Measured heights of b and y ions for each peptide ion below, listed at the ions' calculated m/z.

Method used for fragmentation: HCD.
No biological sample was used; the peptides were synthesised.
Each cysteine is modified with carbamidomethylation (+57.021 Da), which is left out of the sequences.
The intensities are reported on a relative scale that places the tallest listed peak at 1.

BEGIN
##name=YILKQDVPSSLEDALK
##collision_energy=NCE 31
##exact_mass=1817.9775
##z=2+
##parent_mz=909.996
Peak m/z|intensity|Ion
1429.7533|0.148|y(13)
1301.6583|0.279|y(12)
1173.5997|0.360|y(11)
1058.5729|0.224|y(10)
959.5044|1.000|y(9)
860.4876|0.280|b(7)
771.9223|0.141|y(14)++
761.4192|0.145|b(6)
715.3803|0.312|y(13)++
646.3923|0.176|b(5)
446.2609|0.050|y(4)
390.2387|0.158|b(3)
331.2340|0.118|y(3)
277.1547|0.474|b(2)
260.1969|0.039|y(2)
147.1128|0.057|y(1)
END

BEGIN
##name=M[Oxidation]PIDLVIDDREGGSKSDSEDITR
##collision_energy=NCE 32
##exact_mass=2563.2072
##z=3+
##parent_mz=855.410
Peak m/z|intensity|Ion
1380.6238|0.040|y(13)
1251.5812|0.059|y(12)
1209.0931|0.211|y(22)++
1195.5551|0.031|b(22)++
1160.5668|0.381|y(21)++
1104.0248|1.000|y(20)++
1050.5062|0.033|y(9)
1046.5112|0.470|y(19)++
989.9692|0.656|y(18)++
940.4351|0.689|y(17)++
922.4113|0.154|y(8)
883.8930|0.301|y(16)++
835.3792|0.096|y(7)
826.3795|0.980|y(15)++
768.8661|0.410|y(14)++
720.3522|0.414|y(6)
685.3589|0.065|b(6)
633.3203|0.021|y(5)
626.2942|0.034|y(12)++
586.2905|0.104|b(5)
569.2728|0.025|y(10)++
525.7567|0.028|y(9)++
504.2776|0.106|y(4)
473.2065|0.176|b(4)
389.2507|0.410|y(3)
358.1795|0.414|b(3)
276.1666|0.127|y(2)
245.0954|0.250|b(2)
175.1190|0.176|y(1)
END

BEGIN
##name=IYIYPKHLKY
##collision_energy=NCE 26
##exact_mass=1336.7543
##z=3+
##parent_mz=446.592
Peak m/z|intensity|Ion
1061.6143|0.013|y(8)
948.5302|0.198|y(7)
915.5087|0.060|b(7)
785.4669|0.690|y(6)
688.4141|0.028|y(5)
612.8424|1.000|y(9)++
578.8475|0.009|b(9)++
560.3191|0.079|y(4)
531.3107|0.710|y(8)++
474.7687|0.429|y(7)++
423.2602|0.023|y(3)
393.2371|0.296|y(6)++
390.2387|0.020|b(3)
344.7107|0.008|y(5)++
310.1761|0.086|y(2)
280.6632|0.031|y(4)++
277.1547|0.556|b(2)
182.0812|0.057|y(1)
END

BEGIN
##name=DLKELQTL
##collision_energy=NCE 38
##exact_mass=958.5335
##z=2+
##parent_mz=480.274
Peak m/z|intensity|Ion
828.4462|0.011|b(7)
731.4298|0.109|y(6)
727.3985|0.073|b(6)
599.3399|0.444|b(5)
486.2558|0.853|b(4)
361.2082|0.014|y(3)
357.2133|0.210|b(3)
243.6316|0.011|b(4)++
233.1496|0.998|y(2)
229.1183|0.431|b(2)
132.1019|1.000|y(1)
END

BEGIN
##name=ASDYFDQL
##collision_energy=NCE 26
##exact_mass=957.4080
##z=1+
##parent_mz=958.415
Peak m/z|intensity|Ion
827.3206|0.695|b(7)
800.3461|0.055|y(6)
699.2620|0.922|b(6)
685.3192|0.195|y(5)
584.2351|1.000|b(5)
522.2559|0.446|y(4)
437.1667|0.938|b(4)
375.1874|0.286|y(3)
274.1034|0.663|b(3)
260.1605|0.461|y(2)
159.0764|0.025|b(2)
END

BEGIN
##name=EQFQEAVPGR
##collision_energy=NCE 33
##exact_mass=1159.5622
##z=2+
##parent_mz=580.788
Peak m/z|intensity|Ion
903.4683|0.445|y(8)
832.3835|0.006|b(7)
756.3999|0.287|y(7)
733.3151|0.011|b(6)
662.2780|0.009|b(5)
628.3413|0.496|y(6)
533.2354|0.011|b(4)
499.2987|0.404|y(5)
452.2378|0.014|y(8)++
428.2616|0.185|y(4)
405.1768|0.097|b(3)
378.7036|0.018|y(7)++
329.1932|1.000|y(3)
258.1085|0.298|b(2)
232.1404|0.036|y(2)
175.1190|0.086|y(1)
END

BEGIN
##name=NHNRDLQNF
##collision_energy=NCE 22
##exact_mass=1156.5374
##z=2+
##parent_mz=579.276
Peak m/z|intensity|Ion
906.4428|0.389|y(7)
878.4227|0.433|b(7)
792.3999|0.055|y(6)
750.3641|0.177|b(6)
637.2801|0.055|b(5)
522.2545|0.244|y(8)++
522.2532|0.244|b(4)
521.2719|0.052|y(4)
496.7365|1.000|b(8)++
439.7150|0.426|b(7)++
408.1878|0.082|y(3)
375.6857|0.047|b(6)++
280.1292|0.314|y(2)
252.1091|0.270|b(2)
166.0863|0.051|y(1)
END